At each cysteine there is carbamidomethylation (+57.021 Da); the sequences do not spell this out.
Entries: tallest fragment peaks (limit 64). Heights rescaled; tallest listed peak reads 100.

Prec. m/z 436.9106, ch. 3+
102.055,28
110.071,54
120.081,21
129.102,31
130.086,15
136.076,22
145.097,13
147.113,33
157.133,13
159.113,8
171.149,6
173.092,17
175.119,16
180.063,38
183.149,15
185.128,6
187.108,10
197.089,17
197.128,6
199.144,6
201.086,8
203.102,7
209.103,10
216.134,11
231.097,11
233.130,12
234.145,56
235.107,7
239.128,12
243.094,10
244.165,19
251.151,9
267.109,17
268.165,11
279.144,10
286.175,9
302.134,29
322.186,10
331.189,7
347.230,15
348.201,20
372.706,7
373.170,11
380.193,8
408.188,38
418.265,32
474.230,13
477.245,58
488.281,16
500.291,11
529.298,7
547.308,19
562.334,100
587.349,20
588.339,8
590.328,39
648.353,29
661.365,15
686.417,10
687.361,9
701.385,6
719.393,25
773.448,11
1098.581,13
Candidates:
- PIHEIATEAISK (confidence 98%)
Modified residues: none; Error: +1.1 ppm; Bond coverage: 10 of 11; Precursor neutral mass: 1307.710 Da; Stretches of unproven order: P1-I2
Matched peaks:
102.055 → Imm-E
110.071 → Imm-H
129.102 → y1-H2O
130.086 → y1-NH3
145.097 → AT-CO internal
147.113 → y1
157.133 → IA-CO internal
173.092 → AT internal
183.149 → a2
185.128 → IA internal
201.086 → EA internal
203.102 → TE-CO internal
216.134 → y2-H2O
231.097 → TE internal
234.145 → y2
239.128 → b4++
251.151 → IH internal
267.109 → HE internal
268.165 → IAT-H2O internal
286.175 → IAT internal
302.134 → ATE internal
331.189 → b6++
347.230 → y3
348.201 → b3
372.706 → b7-H2O++
373.170 → ATEA internal
380.193 → IHE internal
418.265 → y4
477.245 → b4
529.298 → y5-H2O
547.308 → y5
562.334 → a5
590.328 → b5
648.353 → y6
661.365 → b6
701.385 → y7-H2O
719.393 → y7
1098.581 → y10

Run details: The material is from Danio rerio. Sample details: material: larval heads. Protease: trypsin. Which instrument? Q Exactive. These are deconvoluted peaks, so an ion of higher charge, the precursor included, can appear at its 1+ m/z.